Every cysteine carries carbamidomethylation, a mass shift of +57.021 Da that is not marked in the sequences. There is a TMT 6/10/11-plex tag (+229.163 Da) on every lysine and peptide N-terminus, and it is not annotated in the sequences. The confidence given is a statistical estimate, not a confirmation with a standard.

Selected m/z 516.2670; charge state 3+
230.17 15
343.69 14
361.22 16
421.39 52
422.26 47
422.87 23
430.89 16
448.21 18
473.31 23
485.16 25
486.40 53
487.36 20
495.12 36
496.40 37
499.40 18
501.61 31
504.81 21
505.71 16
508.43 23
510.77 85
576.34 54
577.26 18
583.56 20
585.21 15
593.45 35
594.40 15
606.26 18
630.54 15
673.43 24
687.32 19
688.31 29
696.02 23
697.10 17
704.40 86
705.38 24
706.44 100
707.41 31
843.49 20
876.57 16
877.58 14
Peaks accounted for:
| m/z | ion |
|---|---|
| 448.21 | y3 |
| 576.34 | y4 |
| 704.40 | y5 |
| 421.39 | y6 2+ |
| 361.22 | b1 |
| 593.45 | b3 |
| 706.44 | b4 |
| 843.49 | b5 |
| 486.40 | b6 2+ |
| 630.54 | b8 2+ |
| 687.32 | y5-NH3 or b9 2+ |
| 577.26 | y4 iso1 |
| 594.40 | b3 iso1 |
| 705.38 | y5 iso1 |
| 707.41 | b4 iso1 |
Best hit: MMTLHQQCIR (prob. 99%)
Modifications: only the fixed ones | Explained intensity: 47% | Bond coverage: 7 of 9 | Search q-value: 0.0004 | From protein: Elongin-A (ELOA, Q14241) | Species: Homo sapiens | Observed mass: 1545.779 Da

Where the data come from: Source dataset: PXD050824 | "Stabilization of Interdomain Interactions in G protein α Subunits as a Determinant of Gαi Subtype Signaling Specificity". The sample was obtained from Homo sapiens. Digestion of the proteins employed trypsin. Fragmentation: CID; instrument: Orbitrap Fusion. Fragments were measured at unit resolution, so match them within 0.5 m/z.